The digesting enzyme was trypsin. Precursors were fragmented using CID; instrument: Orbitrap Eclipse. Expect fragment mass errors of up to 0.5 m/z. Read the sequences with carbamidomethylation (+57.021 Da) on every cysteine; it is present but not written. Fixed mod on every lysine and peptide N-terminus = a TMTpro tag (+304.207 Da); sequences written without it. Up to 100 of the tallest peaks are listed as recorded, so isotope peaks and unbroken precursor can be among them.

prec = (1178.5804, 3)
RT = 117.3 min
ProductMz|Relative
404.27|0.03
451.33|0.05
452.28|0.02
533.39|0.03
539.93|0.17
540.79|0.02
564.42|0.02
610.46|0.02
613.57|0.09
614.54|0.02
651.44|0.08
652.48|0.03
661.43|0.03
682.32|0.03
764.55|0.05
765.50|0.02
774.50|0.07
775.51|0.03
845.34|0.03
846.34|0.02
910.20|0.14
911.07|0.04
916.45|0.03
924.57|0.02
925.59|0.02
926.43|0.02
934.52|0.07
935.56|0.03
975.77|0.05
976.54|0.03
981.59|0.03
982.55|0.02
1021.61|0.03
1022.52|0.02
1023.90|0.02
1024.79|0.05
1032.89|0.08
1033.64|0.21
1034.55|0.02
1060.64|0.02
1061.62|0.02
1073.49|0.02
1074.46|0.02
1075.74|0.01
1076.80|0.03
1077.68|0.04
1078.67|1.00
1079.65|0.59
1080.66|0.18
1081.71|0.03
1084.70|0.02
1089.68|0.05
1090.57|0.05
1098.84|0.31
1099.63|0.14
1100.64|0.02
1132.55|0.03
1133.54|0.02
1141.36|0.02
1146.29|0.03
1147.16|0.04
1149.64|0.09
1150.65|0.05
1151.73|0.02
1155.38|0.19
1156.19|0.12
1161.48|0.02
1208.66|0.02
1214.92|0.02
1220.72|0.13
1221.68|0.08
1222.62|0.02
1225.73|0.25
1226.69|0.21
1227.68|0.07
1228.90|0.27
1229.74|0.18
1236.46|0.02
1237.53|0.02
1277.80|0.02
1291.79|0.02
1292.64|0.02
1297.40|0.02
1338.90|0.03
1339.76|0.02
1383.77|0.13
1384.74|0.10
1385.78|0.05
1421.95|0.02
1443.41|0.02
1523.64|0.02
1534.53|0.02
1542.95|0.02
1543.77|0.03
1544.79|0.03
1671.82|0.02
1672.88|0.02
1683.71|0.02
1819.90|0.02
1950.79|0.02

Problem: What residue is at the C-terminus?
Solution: Lysine (K)

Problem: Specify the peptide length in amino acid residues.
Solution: Length: 25 residues.

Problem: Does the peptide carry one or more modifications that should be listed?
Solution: Modifications to report: none.

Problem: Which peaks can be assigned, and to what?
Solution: y1 451.33, y3 651.44, y4 764.55, y5 924.57, y6 981.59, y7 1078.67, y8 1225.73, y8++ 613.57, y9 1338.90, b1 404.27, b2 533.39, b3 661.43, b4 774.50, b5 934.52, b6 1021.61, b8 1149.64, b9 1220.72, b10 1383.77, b11 1543.77, b12 1671.82, b13++ 910.20, b16++ 1098.84, b17++ 1155.38, b5-H2O 916.45, b8-NH3 1132.55, b16-H2O++ 1089.68, y7++ or b7++ 539.93, y18++ or b18++ 1228.90, y1 isotope 452.28, y3 isotope 652.48, y4 isotope 765.50, b4 isotope 775.51, b5 isotope 935.56, y6 isotope 982.55, b6 isotope 1022.52, y7 isotope 1079.65, b8-NH3 isotope 1133.54, b8 isotope 1150.65, b9 isotope 1221.68, y8 isotope 1226.69, y9 isotope 1339.76, b10 isotope 1384.74, b11 isotope 1544.79

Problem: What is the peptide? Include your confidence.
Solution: VEQLCSGAAYCQFMDMLFPGCISLK
Confidence: firm

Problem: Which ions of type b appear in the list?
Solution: b1, b2, b3, b4, b5, b6, b8, b9, b10, b11, b12, b13, b16 and b17.

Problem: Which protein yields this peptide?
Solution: Microtubule-associated protein RP/EB family member 2 (MAPRE2, Q15555), residues 78 to 102.